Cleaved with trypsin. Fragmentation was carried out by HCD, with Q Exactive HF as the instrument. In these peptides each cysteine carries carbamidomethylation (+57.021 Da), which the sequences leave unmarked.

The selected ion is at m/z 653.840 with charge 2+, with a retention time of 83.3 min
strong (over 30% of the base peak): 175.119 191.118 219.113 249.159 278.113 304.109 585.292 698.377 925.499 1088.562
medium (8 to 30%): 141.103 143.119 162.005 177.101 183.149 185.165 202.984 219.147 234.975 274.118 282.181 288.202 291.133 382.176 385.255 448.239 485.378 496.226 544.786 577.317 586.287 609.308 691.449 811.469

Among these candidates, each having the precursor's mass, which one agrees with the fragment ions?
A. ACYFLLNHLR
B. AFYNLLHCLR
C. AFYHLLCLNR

It is B, AFYNLLHCLR. Series b and y, matched ions: 2 for A, 13 for B and 6 for C.

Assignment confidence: 99%
Assignments:
175.12	y1
288.20	y2
448.24	y3
585.29	y4
698.38	y5
811.47	y6
925.50	y7
1088.56	y8
544.79	y8^2
219.11	b2
382.18	b3
496.23	b4
609.31	b5
191.12	a2
278.11	int. YN